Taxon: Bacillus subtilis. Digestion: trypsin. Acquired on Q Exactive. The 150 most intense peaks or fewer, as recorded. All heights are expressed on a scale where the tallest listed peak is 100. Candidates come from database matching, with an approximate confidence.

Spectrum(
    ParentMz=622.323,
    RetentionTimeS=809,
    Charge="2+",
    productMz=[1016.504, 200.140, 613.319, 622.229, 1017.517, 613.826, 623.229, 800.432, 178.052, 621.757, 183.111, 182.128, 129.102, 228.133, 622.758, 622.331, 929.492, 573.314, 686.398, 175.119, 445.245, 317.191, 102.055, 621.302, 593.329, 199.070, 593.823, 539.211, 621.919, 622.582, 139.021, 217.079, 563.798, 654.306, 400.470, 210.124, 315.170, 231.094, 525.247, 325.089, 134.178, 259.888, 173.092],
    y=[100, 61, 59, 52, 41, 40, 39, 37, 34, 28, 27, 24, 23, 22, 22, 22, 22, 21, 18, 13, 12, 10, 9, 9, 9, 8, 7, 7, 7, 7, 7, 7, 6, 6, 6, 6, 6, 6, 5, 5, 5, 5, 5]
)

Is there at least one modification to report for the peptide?
No.

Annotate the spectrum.
102.06 imm. E, 175.12 y(1), 199.07 int SE-H2O, 200.14 a(2), 210.12 b(2)-H2O, 217.08 int SE, 228.13 b(2), 315.17 b(3), 317.19 y(3), 445.25 y(4), 573.31 y(5), 613.32 prec-H2O++, 613.83 prec-H2O++ isotope, 654.31 b(6)-NH3, 686.40 y(6), 800.43 y(7), 929.49 y(8), 1016.50 y(9)

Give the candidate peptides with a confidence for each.
* QVSENLQQAAR	99%